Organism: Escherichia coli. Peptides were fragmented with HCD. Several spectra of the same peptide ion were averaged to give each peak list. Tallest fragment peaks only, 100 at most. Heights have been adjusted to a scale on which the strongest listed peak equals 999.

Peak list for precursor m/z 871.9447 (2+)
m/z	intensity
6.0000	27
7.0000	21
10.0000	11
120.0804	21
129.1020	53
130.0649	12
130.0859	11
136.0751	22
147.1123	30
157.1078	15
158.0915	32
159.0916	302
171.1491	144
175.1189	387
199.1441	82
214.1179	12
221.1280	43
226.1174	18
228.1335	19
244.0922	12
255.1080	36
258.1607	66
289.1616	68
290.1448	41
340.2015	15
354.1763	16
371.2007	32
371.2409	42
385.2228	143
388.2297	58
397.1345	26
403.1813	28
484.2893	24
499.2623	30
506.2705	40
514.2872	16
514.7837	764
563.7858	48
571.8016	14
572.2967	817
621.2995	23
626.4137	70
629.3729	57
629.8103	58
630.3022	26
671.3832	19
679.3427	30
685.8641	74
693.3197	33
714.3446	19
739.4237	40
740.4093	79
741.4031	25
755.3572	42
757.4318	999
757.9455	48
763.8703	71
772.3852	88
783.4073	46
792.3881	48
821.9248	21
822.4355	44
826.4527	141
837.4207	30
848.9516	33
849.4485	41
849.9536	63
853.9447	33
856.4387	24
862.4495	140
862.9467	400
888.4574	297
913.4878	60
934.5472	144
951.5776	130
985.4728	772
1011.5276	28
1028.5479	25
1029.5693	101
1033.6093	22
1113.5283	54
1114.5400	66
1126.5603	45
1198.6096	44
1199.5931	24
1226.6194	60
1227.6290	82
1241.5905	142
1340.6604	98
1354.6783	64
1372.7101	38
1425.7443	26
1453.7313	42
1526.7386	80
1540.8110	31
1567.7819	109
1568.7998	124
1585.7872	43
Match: VVWVDDRN[Deamidated]QIQVN[Deamidated]R (probable)
Calculated monoisotopic mass: 1741.8747 Da | Share of listed intensity explained: 37% | Source protein: NADP-specific glutamate dehydrogenase (gdhA, P00370) | Position in protein: 65-78
Ion assignments: y1 +R = 175.1189, y2 +N[Deamidated] = 290.1448, y10^2 = 630.3022, b2 +VV = 199.1441, b3 +W = 385.2228, b4 +V = 484.2893, b6 +DD = 714.3446, b8 +RN[Deamidated] = 985.4728, b9 +Q = 1113.5283, b10 +I = 1226.6194, b11 +Q = 1354.6783, b12 +V = 1453.7313, y1-H2O = 157.1078, y1-NH3 = 158.0915, y3-H2O = 371.2007, y4-H2O = 499.2623, y9-H2O = 1126.5603, y9-H2O^2 = 563.7858, y10-H2O = 1241.5905, y10-H2O^2 = 621.2995, y11-H2O = 1340.6604, y12-H2O = 1526.7386, y12-H2O^2 = 763.8703, a2 = 171.1491, a10 = 1198.6096, a12 = 1425.7443, precursor-H2O^2 = 862.9467, imm. W = 159.0916, b9+i = 1114.5400, a10+i = 1199.5931, b10+i = 1227.6290